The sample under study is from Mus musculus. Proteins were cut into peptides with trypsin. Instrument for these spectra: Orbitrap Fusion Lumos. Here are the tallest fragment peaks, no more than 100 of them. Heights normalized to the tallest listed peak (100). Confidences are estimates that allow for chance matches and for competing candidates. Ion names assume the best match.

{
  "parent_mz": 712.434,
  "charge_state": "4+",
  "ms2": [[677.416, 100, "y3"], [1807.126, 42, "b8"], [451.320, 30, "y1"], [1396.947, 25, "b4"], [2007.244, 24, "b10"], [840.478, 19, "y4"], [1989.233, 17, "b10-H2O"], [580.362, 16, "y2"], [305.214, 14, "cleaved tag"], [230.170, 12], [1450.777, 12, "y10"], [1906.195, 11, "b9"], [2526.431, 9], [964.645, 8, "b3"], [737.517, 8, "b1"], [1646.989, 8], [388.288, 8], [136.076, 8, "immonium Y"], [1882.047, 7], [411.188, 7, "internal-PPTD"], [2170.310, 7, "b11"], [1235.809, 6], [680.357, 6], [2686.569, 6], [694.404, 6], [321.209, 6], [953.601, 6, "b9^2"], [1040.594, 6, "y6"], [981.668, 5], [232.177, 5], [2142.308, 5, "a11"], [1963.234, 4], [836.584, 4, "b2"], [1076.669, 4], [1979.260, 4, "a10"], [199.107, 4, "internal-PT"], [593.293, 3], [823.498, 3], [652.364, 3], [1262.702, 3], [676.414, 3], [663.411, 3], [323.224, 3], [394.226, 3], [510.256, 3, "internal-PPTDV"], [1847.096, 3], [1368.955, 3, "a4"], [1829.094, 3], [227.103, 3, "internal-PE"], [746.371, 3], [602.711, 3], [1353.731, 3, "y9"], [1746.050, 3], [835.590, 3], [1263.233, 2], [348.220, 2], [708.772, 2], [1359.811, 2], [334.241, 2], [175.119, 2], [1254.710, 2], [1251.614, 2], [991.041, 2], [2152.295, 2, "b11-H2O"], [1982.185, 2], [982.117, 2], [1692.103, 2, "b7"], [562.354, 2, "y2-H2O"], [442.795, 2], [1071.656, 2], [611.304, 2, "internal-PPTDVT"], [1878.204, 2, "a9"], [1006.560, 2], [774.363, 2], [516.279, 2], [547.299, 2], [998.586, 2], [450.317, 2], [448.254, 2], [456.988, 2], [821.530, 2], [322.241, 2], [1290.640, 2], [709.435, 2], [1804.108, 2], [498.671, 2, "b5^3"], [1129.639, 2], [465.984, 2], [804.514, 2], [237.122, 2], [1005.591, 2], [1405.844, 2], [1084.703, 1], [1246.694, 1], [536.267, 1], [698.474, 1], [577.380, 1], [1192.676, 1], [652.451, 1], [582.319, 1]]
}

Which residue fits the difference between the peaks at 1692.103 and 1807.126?
The gap comes to 115.023. The residue that fits is aspartate (D), residue mass 115.027.

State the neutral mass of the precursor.
By the relation M = (m/z − 1.00728) × 4, M is 2845.707 Da.

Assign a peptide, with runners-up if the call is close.
[TMTpro]-K[TMTpro]VQK[TMTpro]PPTDVTYPEK[TMTpro]
Reliability: almost certain, 99%

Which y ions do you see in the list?
y1, y2, y3, y4, y6, y9 and y10.

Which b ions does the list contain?
b1, b2, b3, b4, b5, b7, b8, b9, b10 and b11.